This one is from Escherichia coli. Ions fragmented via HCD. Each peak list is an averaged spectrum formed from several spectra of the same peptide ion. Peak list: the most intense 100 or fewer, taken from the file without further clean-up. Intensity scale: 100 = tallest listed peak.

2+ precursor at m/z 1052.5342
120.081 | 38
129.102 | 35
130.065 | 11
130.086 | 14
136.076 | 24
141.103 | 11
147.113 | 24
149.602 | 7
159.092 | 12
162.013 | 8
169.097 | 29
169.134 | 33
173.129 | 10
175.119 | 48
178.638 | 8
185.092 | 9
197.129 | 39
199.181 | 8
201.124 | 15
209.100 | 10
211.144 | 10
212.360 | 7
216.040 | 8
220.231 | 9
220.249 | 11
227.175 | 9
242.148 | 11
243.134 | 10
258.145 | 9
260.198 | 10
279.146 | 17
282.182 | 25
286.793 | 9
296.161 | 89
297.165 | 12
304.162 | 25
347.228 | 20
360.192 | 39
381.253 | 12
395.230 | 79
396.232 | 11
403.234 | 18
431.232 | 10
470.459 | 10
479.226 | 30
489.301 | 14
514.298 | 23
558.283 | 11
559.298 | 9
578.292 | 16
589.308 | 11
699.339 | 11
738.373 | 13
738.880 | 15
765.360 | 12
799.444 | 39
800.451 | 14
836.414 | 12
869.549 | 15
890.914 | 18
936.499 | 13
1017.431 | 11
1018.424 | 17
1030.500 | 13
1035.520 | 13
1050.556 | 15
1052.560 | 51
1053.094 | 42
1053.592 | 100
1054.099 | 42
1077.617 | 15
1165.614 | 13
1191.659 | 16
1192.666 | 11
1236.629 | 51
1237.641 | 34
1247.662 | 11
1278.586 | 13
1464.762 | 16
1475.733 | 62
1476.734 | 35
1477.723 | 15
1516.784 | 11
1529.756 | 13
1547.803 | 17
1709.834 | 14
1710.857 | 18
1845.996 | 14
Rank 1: [Formyl]-GIPVYAPDNVNHPLWVER
Conf.: 0.99
Other candidates: -
Mods: formylation on the N-terminus
Molecular formula: C97H142N26O27
Matched intensity: 36%
Bonds covered: 11 of 17
Protein match: Bifunctional polymyxin resistance protein ArnA (arnA, P77398)
Ions assigned:
136.076,Imm-Y
159.092,Imm-W
175.119,y1
296.161,b3
297.165,b3 13C
304.162,y2
360.192,internal PVY
395.230,b4
396.232,b4 13C
403.234,y3
431.232,internal PVYA
558.283,b5
589.308,y4
738.373,y12^2
738.880,y12^2 13C
799.444,y6
800.451,y6 13C
936.499,y7
1050.556,y8
1475.733,y12
1476.734,y12 13C
1477.723,y12 13C2
1529.756,y13-NH3
1709.834,y14
1710.857,y14 13C